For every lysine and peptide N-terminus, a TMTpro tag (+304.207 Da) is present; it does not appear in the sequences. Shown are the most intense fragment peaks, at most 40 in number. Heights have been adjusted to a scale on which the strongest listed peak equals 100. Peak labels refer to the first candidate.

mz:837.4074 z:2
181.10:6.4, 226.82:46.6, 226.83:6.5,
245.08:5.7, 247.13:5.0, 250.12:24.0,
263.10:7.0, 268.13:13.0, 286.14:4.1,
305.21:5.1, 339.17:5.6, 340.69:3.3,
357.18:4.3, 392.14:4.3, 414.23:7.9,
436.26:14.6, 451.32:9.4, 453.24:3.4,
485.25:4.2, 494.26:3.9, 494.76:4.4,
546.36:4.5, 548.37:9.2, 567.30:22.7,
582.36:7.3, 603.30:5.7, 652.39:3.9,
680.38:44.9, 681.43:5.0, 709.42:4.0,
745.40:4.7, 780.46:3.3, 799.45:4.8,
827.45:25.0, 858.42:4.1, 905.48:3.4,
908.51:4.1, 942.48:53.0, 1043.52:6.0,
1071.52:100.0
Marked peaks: b6+ at 1071.52, b5+ at 942.48, b3+ at 680.38, b4+ at 827.45, b2+ at 567.30, b1+ at 436.26, int. PTS-H2O at 268.13, int. FD at 263.10, a6+ at 1043.52, y6+ at 603.30, int. DE at 245.08, cleaved tag at 305.21, y2+ at 247.13, a4+ at 799.45, int. FDE at 392.14, int. PTSA at 357.18, int. PTS at 286.14, a3+ at 652.39
First choice: MMLFDEPTSALD
Chance of being right: 99%
Modifications: only the fixed ones
Calculated monoisotopic mass: 1672.8013 Da
Mass error: -0.6 ppm
Cleavages seen: 7 of 11
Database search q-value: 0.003
Specificity: one end was not made by the enzyme
Residues whose order the peaks leave open: P7-A10, L11-D12

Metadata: Digestion was done with trypsin. Acquisition instrument: Orbitrap Fusion Lumos.